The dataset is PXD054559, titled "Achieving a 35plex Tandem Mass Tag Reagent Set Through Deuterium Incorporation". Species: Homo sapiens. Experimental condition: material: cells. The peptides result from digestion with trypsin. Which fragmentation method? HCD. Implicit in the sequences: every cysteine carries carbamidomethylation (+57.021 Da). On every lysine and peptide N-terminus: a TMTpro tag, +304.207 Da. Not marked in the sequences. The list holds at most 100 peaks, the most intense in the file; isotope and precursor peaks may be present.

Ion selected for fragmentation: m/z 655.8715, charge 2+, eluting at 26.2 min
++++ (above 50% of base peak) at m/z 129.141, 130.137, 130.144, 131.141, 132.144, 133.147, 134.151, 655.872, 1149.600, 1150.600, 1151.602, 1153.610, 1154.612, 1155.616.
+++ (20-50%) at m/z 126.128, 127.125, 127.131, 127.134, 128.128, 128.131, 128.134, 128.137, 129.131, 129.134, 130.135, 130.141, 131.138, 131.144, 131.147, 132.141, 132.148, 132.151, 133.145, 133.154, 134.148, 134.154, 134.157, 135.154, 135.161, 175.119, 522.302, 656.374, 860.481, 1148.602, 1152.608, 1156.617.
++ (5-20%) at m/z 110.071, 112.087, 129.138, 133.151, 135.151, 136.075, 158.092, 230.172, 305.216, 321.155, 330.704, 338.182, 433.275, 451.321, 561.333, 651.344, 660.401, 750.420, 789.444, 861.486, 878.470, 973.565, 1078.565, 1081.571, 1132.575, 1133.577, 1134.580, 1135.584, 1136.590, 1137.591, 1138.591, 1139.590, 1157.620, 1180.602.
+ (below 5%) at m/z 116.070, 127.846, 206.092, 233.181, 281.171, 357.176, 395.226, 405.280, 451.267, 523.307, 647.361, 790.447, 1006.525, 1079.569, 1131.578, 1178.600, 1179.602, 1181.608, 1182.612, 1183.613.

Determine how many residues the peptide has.
8 residues long.

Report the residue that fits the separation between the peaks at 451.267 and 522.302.
The step is 71.035; alanine (A) has residue mass 71.037 and matches it.

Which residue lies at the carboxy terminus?
The residue is arginine (R).

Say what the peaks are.
175.12 y1 +R, 338.18 y2 +Y, 451.27 y3 +L, 522.30 y4 +A, 651.34 y5 +E, 750.42 y6 +V, 878.47 y7 +Q, 433.28 b1 +Q, 561.33 b2 +Q, 660.40 b3 +V, 789.44 b4 +E, 860.48 b5 +A, 973.57 b6 +L, 158.09 y1-NH3, 321.16 y2-NH3, 405.28 a1, 647.36 parent-NH3^2, 655.87 parent^2, 357.18 QVE internal, 112.09 immonium R-NH3, 136.08 immonium Y, 305.22 intact tag, 126.13 tag reporter, 127.13 tag reporter, 127.13 tag reporter, 127.13 tag reporter, 128.13 tag reporter, 128.13 tag reporter, 128.13 tag reporter, 128.14 tag reporter, 129.13 tag reporter, 129.13 tag reporter, 129.14 tag reporter, 129.14 tag reporter, 130.14 tag reporter, 130.14 tag reporter, 130.14 tag reporter, 130.14 tag reporter, 131.14 tag reporter, 131.14 tag reporter, 131.14 tag reporter, 131.15 tag reporter, 132.14 tag reporter, 132.14 tag reporter, 132.15 tag reporter, 132.15 tag reporter, 133.15 tag reporter, 133.15 tag reporter, 133.15 tag reporter, 133.15 tag reporter, 134.15 tag reporter, 134.15 tag reporter, 134.15 tag reporter, 134.16 tag reporter, 135.15 tag reporter, 135.15 tag reporter, 135.16 tag reporter, 523.31 y4 M+1, 656.37 parent^2 M+1, 790.45 b4 M+1, 861.49 b5 M+1

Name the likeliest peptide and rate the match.
* QQVEALYR: almost certain, 99%

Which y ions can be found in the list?
y1, y2, y3, y4, y5, y6 and y7.

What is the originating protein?
Small ribosomal subunit protein uS2m (MRPS2, Q9Y399), residues 265 to 272.